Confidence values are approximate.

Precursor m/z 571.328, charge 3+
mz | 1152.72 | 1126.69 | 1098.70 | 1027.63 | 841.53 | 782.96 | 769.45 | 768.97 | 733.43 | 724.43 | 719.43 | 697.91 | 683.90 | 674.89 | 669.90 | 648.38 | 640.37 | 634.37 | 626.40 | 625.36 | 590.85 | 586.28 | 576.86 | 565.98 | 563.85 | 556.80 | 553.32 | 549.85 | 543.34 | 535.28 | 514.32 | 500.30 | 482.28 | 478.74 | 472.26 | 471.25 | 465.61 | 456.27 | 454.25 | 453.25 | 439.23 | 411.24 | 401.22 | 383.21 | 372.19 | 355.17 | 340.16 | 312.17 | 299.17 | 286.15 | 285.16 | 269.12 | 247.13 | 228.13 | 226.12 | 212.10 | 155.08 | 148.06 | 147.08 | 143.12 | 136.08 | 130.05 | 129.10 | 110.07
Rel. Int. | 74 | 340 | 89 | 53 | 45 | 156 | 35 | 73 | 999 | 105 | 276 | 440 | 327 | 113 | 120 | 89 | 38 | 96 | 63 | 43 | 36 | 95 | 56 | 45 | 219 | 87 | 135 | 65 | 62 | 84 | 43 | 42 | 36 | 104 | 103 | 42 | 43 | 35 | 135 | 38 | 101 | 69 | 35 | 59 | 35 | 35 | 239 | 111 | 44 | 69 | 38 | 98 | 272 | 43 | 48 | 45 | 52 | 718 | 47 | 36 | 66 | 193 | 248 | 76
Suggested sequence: KRVLESKSVVPGGGAVE (fairly high, 90%)
Mods: none | Calculated mass: 1710.9628 Da | Backbone bonds with an ion: 7 of 16 | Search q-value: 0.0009 | Protein match: T-complex protein 1 subunit alpha (TCP1, P17987) | Location: 400-416 | Neutral mass: 1710.962 Da | Order not shown by the fragments: K1-E5, S6-K7, S8-V9, P11-G14
Ions assigned:
ion	m/z
y1-H2O	130.05
y1	148.06
int. PG	155.08
int. PGG	212.10
int. GAV	228.13
y2	247.13
int. PGGG	269.12
int. PGGGA	340.16
int. PGGGAV	439.23
b8-NH3(2+)	456.27
y12-NH3(2+)	535.28
b10(2+)	563.85
y7	586.28
b5	626.40
b14(2+)	697.91
b15-H2O(2+)	724.43
b15(2+)	733.43
b16(2+)	782.96
b7	841.53
b9	1027.63
a10	1098.70
b10	1126.69

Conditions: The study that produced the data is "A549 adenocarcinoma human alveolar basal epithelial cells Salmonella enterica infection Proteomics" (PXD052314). The study covers Escherichia coli and Homo sapiens. Conditions of this sample: strain: A549; material: cells. These are peptides measured without any protease digest. The spectra come from Orbitrap Exploris 480, and fragmentation was by HCD.